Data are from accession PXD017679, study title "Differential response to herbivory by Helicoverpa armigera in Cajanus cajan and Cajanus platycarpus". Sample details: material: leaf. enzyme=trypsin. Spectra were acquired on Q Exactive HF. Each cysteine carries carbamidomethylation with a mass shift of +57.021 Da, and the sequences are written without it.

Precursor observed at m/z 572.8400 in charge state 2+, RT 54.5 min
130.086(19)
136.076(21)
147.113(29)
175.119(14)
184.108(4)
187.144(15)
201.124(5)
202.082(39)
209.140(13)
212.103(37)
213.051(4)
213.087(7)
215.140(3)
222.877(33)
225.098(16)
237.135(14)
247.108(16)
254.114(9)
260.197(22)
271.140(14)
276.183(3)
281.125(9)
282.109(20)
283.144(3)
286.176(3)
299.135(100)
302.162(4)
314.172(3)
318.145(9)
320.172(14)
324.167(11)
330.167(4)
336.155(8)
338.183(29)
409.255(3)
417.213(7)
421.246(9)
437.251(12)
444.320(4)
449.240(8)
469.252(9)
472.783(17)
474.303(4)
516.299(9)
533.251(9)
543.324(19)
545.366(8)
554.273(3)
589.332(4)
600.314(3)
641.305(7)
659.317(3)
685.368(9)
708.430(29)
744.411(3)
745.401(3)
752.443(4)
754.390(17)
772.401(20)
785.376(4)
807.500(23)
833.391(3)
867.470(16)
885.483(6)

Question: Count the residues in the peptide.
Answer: Length: 10 residues.

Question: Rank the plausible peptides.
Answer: {"LSHVYTAILK": 0.99}

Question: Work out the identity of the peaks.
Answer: {"708.430": "y6", "147.113": "y1", "338.183": "b3", "807.500": "y7", "260.197": "y2", "136.076": "imm. Y", "772.401": "b7", "130.086": "y1-NH3", "472.783": "y8^2", "754.390": "b7-H2O", "867.470": "b8-H2O", "320.172": "b3-H2O", "437.251": "b4", "324.167": "internal SHV", "516.299": "y9^2", "318.145": "internal YTA-H2O", "545.366": "y5", "449.240": "internal YTAI", "336.155": "internal YTA", "885.483": "b8", "201.124": "b2", "444.320": "y4", "409.255": "a4", "600.314": "b5", "286.176": "internal TAI"}